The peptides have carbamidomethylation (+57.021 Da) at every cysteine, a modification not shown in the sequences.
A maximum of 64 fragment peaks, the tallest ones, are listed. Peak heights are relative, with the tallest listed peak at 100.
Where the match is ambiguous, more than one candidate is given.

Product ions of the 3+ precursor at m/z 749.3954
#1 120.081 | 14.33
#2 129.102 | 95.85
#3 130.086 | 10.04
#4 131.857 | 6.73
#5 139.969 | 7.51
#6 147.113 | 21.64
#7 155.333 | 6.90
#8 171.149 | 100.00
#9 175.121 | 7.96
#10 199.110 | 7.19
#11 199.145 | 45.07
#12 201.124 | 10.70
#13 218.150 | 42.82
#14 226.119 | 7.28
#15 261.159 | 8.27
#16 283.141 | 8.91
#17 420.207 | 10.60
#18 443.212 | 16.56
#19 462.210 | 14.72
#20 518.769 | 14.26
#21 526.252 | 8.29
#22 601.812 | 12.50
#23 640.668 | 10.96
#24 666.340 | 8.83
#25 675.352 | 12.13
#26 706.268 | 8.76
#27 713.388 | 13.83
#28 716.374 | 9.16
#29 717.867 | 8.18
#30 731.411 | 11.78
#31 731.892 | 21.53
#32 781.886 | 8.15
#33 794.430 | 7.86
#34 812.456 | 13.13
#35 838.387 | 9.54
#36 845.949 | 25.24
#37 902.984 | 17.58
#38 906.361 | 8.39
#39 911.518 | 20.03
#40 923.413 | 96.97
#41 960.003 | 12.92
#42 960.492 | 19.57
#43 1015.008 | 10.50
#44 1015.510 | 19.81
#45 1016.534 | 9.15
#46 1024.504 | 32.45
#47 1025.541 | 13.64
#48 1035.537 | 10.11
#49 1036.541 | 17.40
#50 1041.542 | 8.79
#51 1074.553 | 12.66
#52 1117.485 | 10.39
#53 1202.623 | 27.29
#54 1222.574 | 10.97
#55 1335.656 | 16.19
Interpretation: VVEDLKQVLGNKPENYSDAK
How sure: very strong, 99%
Competing matches: n/a
Intensity explained: 67%; From protein: D-lactate dehydrogenase [cytochrome] 1, mitochondrial (DLD1, P32891); Protein positions: 110-129; Organism: Saccharomyces cerevisiae; Observed mass: 2245.164 Da; Order not fixed by the main ion series: G10-N11, P13-Y16, S17-D18
Peak identities:
ion	m/z
y1-H2O	129.102
y1-NH3	130.086
y1	147.113
a2	171.149
b2	199.145
y2-NH3	201.124
y2	218.150
y4	420.207
b4	443.212
y8++	462.210
y9++	526.252
internal-PENYSD	706.268
y19+++	716.374
y13++	717.867
y14++	781.886
b7-H2O	794.430
b7	812.456
y15++	845.949
b8	911.518
y8	923.413
y17++	960.003
b18++	1015.008
y18-H2O++	1015.510
y18++	1024.504
b19-H2O++	1041.542
y11	1222.574
y12	1335.656

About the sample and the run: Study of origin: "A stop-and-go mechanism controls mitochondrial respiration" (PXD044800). Source organism: Saccharomyces cerevisiae. Experimental condition: material: mitochondria. Enzyme used for proteolysis: trypsin. Instrument: Orbitrap Exploris 480.